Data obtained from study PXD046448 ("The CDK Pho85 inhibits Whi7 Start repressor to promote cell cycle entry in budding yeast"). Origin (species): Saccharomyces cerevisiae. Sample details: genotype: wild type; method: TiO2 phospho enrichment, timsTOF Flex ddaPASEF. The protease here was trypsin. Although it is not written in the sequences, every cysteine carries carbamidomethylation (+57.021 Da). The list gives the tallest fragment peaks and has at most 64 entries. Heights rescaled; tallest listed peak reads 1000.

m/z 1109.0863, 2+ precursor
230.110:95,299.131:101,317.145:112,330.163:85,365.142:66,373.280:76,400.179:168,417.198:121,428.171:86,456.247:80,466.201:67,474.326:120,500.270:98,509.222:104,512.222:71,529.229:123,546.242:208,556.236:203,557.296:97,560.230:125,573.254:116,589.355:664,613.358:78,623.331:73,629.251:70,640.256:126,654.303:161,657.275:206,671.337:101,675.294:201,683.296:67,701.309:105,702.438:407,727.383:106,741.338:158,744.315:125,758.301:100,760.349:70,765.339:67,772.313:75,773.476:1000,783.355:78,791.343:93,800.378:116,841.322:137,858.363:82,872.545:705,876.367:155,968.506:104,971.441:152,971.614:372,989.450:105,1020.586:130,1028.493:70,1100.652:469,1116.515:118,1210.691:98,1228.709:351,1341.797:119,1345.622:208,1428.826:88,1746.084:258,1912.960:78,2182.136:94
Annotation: 230.110 [b2], 299.131 [b3-18], 317.145 [b3], 330.163 [IDT internal], 373.280 [y3], 400.179 [b4-18], 456.247 [QEVV internal], 474.326 [y4], 529.229 [b5-17], 589.355 [y5], 675.294 [b6], 702.438 [y6], 772.313 [b7-17], 773.476 [y7], 858.363 [b8-18], 872.545 [y8], 876.367 [b8], 971.441 [b9-18], 971.614 [y9], 989.450 [b9], 1100.652 [y10], 1210.691 [y11-18], 1228.709 [y11], 1341.797 [y12], 1345.622 [b12], 1428.826 [y13]
Shortlist:
* TQSTQENSLQEVVAIDTLLK | almost certain, 99%
Formula: C94H161N25O36
Explained intensity: 59%
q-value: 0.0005
Source protein: Protein SRL3 (SRL3, P36167)
Neutral mass: 2216.158 Da
Stretches of unproven order: T1-Q2, T4-E6, L18-K20